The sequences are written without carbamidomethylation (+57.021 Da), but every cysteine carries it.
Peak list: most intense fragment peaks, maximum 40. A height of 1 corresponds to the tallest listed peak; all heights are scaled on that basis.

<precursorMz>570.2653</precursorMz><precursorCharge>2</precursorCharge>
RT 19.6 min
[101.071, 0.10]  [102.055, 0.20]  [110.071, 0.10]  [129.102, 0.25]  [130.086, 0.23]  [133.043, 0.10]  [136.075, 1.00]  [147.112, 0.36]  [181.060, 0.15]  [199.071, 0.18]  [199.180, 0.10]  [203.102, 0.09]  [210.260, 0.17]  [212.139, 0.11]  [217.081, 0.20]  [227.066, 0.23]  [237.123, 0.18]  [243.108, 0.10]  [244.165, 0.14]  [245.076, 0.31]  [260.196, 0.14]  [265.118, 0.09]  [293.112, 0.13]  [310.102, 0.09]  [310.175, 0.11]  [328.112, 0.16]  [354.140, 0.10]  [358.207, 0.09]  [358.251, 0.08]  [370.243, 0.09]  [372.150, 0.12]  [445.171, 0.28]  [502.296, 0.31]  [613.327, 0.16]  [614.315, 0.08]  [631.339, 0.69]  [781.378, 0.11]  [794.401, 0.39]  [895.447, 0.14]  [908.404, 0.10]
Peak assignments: 147.112 -> y1, 260.196 -> y2, 502.296 -> y4, 631.339 -> y5, 794.401 -> y6, 895.447 -> y7, 245.076 -> b2, 129.102 -> y1-H2O, 130.086 -> y1-NH3, 370.243 -> y3-H2O, 613.327 -> y5-H2O, 614.315 -> y5-NH3, 227.066 -> b2-H2O, 328.112 -> b3-H2O, 102.055 -> a1, 217.081 -> a2, 237.123 -> TY-CO internal, 243.108 -> NQ internal, 265.118 -> TY internal, 293.112 -> YE internal, 354.140 -> ENQ-H2O internal, 372.150 -> ENQ internal, 101.071 -> imm Q, 136.075 -> imm Y
Best candidate: EDTYENQIK - confident
PTMs: none
Explained intensity: 74%

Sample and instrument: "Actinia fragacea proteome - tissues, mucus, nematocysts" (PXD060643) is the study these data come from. The sample material stems from Actinia fragacea. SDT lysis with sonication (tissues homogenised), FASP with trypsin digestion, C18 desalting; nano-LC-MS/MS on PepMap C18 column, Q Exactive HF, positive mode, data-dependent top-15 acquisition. Sample conditions: material: nematocysts; extract: SDT buffer protein extract, trypsin digest. Protease used: trypsin. The instrument was Q Exactive HF.